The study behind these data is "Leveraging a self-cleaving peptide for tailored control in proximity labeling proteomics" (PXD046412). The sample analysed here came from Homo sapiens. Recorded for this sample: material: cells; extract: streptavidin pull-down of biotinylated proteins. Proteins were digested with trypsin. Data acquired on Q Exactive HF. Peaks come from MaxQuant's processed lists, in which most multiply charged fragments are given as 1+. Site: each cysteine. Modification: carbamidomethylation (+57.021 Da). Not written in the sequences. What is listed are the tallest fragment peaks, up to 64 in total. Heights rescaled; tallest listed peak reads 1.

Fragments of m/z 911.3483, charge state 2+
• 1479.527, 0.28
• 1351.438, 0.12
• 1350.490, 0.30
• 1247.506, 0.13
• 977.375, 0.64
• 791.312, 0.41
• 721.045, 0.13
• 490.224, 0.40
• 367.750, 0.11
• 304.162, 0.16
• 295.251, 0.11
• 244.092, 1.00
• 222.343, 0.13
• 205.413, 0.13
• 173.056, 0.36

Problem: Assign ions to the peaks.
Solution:
y2 304.162
y4 490.224
y7 791.312
y9 977.375
y12 1350.490
y13 1479.527
b2 173.056
b3 244.092

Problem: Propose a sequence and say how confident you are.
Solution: DGAVEDEEGEGEDGEER (confidence 0.99)

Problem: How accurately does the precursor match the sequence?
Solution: Referenced to the computed m/z of 911.3483, the error is 0.0 ppm.

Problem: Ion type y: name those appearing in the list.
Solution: y2, y4, y7, y9, y12 and y13.

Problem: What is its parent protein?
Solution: Inner nuclear membrane protein Man1 (LEMD3, Q9Y2U8), residues 214 to 230.